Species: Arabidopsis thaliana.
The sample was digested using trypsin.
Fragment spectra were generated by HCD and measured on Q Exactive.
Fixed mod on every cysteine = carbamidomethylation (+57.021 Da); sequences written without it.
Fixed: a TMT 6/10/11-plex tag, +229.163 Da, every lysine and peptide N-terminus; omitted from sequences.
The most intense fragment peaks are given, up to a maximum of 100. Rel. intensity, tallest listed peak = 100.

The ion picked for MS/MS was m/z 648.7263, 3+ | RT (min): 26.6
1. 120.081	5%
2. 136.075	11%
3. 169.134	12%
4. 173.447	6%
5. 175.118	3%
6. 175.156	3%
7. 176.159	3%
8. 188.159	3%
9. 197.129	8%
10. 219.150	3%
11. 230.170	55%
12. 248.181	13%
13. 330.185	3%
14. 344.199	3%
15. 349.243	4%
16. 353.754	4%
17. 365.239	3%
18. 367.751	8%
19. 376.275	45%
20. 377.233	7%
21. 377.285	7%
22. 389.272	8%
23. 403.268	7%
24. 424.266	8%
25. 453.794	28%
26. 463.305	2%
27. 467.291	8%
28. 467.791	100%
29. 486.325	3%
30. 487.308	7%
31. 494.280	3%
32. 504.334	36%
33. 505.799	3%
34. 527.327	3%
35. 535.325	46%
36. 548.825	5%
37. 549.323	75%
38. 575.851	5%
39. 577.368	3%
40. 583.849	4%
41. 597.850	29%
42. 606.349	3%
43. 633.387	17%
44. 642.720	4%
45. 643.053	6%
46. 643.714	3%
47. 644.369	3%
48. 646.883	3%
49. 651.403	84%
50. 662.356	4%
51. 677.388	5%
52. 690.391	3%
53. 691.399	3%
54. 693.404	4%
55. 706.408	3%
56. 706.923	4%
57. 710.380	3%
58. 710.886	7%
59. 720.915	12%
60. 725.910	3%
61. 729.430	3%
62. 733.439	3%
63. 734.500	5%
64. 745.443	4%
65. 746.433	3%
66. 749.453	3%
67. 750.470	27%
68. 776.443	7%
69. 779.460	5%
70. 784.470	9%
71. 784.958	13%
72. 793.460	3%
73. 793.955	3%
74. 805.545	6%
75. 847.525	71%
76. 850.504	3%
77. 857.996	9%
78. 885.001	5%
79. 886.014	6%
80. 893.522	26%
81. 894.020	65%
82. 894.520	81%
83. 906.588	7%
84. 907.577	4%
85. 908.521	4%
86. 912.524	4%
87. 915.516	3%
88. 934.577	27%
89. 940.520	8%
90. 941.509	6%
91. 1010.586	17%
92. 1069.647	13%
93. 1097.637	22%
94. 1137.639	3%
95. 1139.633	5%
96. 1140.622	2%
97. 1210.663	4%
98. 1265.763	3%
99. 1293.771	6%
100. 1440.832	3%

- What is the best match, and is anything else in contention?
  1) FKAEYPVFQK (confidence 99%)

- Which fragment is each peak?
  m/z 120.081: imm. F
m/z 136.075: imm. Y
m/z 169.134: PV-CO internal
m/z 197.129: PV internal
m/z 230.170: cleaved tag
m/z 344.199: PVF internal
m/z 349.243: a1
m/z 367.751: b2(2+)
m/z 376.275: y1
m/z 377.233: b1
m/z 403.268: b3(2+)
m/z 424.266: y5(2+)
m/z 467.791: b4(2+)
m/z 486.325: y2-H2O
m/z 487.308: y2-NH3
m/z 504.334: y2
m/z 505.799: y6(2+)
m/z 549.323: b5(2+)
m/z 597.850: b6(2+)
m/z 642.720: precursor-H2O(3+)
m/z 643.053: precursor-NH3(3+)
m/z 651.403: y3
m/z 720.915: b8(2+)
m/z 733.439: y4-NH3
m/z 734.500: b2
m/z 750.470: y4
m/z 776.443: b9-NH3(2+)
m/z 784.470: y9(2+)
m/z 784.958: b9(2+)
m/z 805.545: b3
m/z 847.525: y5
m/z 934.577: b4
m/z 1010.586: y6
m/z 1069.647: a5
m/z 1097.637: b5
m/z 1139.633: y7
m/z 1210.663: y8
m/z 1265.763: a7
m/z 1293.771: b7
m/z 1440.832: b8

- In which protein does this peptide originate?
  Probable glutathione peroxidase 5 (GPX5, Q9LYB4), residues 97 to 106 (not unique: other genes encoding it, 4).

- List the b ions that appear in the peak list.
  b1, b2, b3, b4, b5, b6, b7, b8 and b9.